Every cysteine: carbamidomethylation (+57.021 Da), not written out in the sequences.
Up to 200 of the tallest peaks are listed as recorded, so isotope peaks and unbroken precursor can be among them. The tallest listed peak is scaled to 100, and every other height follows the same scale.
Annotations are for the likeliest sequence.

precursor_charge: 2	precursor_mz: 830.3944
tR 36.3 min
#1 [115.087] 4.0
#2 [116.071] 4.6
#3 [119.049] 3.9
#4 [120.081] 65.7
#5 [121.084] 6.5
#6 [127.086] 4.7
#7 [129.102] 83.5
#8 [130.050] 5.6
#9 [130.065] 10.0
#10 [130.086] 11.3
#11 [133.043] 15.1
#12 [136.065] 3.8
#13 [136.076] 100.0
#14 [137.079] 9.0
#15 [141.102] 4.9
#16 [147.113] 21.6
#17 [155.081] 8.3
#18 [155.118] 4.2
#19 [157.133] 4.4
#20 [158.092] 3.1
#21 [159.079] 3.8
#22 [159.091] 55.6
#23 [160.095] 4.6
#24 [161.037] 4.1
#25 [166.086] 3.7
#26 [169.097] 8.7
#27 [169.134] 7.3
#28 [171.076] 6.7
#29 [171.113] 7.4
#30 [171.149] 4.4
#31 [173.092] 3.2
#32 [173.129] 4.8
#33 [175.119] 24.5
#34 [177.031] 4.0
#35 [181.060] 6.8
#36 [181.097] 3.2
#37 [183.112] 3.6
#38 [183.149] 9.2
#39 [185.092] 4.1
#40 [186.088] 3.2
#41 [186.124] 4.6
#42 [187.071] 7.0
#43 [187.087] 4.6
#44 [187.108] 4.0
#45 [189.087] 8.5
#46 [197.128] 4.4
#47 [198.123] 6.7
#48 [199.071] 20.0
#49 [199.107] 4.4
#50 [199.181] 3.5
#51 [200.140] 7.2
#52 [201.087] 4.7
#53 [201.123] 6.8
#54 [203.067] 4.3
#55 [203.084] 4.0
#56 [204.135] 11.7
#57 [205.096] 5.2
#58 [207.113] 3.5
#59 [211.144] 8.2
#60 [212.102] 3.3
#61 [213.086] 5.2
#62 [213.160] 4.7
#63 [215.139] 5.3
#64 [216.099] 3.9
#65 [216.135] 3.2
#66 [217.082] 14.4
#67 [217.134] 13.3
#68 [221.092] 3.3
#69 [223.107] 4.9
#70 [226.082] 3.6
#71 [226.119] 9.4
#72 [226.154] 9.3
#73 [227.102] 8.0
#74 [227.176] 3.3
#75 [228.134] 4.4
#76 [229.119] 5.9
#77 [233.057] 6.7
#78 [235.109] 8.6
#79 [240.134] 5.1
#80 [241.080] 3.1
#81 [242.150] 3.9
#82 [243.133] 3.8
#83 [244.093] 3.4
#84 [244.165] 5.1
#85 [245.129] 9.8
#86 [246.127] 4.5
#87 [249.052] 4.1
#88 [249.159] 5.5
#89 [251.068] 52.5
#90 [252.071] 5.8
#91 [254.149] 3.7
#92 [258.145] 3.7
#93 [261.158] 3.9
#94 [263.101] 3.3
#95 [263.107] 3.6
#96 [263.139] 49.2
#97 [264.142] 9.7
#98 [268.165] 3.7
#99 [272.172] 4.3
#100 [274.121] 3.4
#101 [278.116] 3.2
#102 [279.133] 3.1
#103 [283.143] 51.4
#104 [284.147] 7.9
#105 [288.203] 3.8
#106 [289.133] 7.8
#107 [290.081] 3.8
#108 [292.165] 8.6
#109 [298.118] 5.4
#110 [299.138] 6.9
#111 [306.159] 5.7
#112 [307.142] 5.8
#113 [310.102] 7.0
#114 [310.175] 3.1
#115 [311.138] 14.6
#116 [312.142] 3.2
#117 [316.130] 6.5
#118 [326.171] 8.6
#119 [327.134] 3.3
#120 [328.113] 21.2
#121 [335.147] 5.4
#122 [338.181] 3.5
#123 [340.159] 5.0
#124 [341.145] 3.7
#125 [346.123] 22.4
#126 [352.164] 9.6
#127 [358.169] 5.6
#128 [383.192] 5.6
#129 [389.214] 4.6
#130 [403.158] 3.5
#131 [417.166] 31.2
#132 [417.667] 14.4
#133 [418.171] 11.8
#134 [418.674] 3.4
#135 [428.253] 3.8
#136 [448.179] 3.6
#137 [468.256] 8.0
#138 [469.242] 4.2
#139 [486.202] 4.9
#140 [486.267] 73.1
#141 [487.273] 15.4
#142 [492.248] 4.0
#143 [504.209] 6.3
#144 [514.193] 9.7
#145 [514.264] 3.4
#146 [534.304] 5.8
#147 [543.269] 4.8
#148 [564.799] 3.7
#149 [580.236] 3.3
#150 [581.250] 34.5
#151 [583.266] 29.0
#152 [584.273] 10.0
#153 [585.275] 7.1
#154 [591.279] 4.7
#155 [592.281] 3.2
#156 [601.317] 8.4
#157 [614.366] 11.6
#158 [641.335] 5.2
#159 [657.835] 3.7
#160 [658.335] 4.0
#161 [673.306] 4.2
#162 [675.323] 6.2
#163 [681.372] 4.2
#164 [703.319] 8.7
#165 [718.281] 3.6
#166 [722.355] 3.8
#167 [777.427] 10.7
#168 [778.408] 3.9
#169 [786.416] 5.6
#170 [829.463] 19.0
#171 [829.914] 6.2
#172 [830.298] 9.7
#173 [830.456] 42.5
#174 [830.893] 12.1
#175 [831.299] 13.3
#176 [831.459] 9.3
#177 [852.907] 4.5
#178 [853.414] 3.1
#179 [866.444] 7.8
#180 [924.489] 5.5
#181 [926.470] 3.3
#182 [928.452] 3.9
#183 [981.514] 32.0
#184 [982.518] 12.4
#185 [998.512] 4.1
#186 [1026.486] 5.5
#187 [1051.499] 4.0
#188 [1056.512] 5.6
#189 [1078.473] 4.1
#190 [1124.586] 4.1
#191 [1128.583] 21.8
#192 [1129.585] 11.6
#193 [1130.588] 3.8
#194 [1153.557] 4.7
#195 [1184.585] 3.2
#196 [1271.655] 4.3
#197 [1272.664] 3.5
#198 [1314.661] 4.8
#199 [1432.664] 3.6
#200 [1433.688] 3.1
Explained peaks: y(1) (147.11), y(2) (204.14), y(4) (389.21), y(5) (486.27), y(6) (614.37), y(7) (777.43), y(8) (924.49), y(9) (981.51), y(10) (1128.58), y(10)²⁺ (564.80), y(11) (1314.66), y(11)²⁺ (657.84), y(12)²⁺ (722.36), b(2) (217.08), b(3) (346.12), y(1)-H2O (129.10), y(1)-NH3 (130.09), y(2)-H2O (186.12), y(2)-NH3 (187.11), y(5)-NH3 (469.24), b(2)-H2O (199.07), b(3)-H2O (328.11), b(4)-H2O (514.19), b(6)-H2O (718.28), a(2) (189.09), int. PGQG (340.16), int. FGF (352.16), int. SEW (403.16), imm F (120.08), imm Y (136.08), imm W (159.09), imm F isotope (121.08), imm Y isotope (137.08), imm W isotope (160.10), y(5) isotope (487.27), y(11)²⁺ isotope (658.34), y(9) isotope (982.52), y(10) isotope (1129.59), y(10) 2nd isotope (1130.59)
Possible sequences:
#1 ESEWFGFYKPGQGK | 99%
Molecular formula: C79H106N18O22
Matched intensity: 38%
Observed mass: 1658.774 Da
Order not shown by the fragments: E1-S2, G11-Q12

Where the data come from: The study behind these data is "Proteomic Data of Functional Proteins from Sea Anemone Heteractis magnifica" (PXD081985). Digested with trypsin. Run on Q Exactive, fragmented with HCD.